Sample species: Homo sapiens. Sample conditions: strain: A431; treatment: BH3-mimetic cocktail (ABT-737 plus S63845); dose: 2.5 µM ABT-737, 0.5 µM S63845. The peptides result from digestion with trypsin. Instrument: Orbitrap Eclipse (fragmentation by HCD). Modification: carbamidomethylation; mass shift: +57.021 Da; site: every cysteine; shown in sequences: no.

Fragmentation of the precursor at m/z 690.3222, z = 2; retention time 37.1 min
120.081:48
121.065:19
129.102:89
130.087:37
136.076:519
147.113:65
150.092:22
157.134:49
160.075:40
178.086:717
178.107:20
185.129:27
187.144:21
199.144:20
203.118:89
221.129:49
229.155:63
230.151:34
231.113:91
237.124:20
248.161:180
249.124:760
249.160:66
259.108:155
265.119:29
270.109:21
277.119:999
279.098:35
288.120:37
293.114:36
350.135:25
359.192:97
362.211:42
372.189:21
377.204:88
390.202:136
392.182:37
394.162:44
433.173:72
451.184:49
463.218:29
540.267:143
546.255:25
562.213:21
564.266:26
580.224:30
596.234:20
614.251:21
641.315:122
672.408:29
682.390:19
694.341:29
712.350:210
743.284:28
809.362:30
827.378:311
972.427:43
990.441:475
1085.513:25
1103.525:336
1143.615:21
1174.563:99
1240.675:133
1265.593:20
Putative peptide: [Acetyl]-YALYDATYETK (leaning, 80%)
Measured neutral mass: 1378.630 Da
Annotation:
129.102  y1-H2O+
130.087  y1-NH3+
136.076  imm. Y
147.113  y1+
157.134  int. AL-CO
178.086  a1+
185.129  int. AL
230.151  y2-H2O+
237.124  int. TY-CO
248.161  y2+
249.124  a2+
259.108  b2-H2O+
265.119  int. TY
270.109  int. DAT-H2O
277.119  b2+
279.098  int. YD
288.120  int. DAT
293.114  int. YE
350.135  int. YDA
359.192  y3-H2O+
362.211  a3+
372.189  b3-H2O+
377.204  y3+
390.202  b3+
392.182  int. LYD
394.162  int. TYE
451.184  int. YDAT
463.218  int. ALYD
540.267  y4+
641.315  y5+
694.341  y6-H2O+
712.350  y6+
809.362  y7-H2O+
827.378  y7+
972.427  y8-H2O+
990.441  y8+
1085.513  y9-H2O+
1103.525  y9+
1174.563  y10+